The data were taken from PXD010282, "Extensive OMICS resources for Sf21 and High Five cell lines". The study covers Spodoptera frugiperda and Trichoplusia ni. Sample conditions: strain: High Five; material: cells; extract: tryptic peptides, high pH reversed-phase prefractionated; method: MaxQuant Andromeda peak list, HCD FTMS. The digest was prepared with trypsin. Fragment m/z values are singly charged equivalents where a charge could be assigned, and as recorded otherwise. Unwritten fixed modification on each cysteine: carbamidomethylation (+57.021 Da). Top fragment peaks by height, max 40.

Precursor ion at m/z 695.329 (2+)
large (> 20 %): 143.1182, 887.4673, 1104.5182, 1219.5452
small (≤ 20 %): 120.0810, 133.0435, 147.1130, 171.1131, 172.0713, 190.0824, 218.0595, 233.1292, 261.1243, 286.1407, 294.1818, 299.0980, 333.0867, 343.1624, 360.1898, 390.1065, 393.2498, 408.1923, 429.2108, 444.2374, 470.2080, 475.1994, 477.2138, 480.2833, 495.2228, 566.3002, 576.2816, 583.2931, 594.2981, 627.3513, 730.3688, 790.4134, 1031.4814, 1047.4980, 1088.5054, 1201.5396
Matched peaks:
147.1130	y1 +K
294.1818	y2 +F
393.2498	y3 +V
480.2833	y4 +S
627.3513	y5 +F
790.4134	y6 +Y
887.4673	y7 +P
444.2374	y7^2
1047.4980	y8 +C
1104.5182	y9 +G
1219.5452	y10 +D
171.1131	b2 +GI
286.1407	b3 +D
343.1624	b4 +G
1201.5396	y10-H2O
143.1182	a2
218.0595	int GC
233.1292	int PY-CO
261.1243	int PY
333.0867	int DGC
408.1923	int PYF
495.2228	int PYFS
120.0810	imm F
133.0435	imm C(cam)
First choice: GIDGCPYFSVFK
Certainty: near certain, 99%
Theoretical neutral mass: 1388.6435 Da | Bond coverage: 10 of 11 | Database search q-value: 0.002 | Protein: tRNA (adenine(58)-N(1))-methyltransferase non-catalytic subunit TRM6 (LOC113492606, A0A7E5VCB6) | Organism: Trichoplusia ni | Precursor neutral mass: 1388.643 Da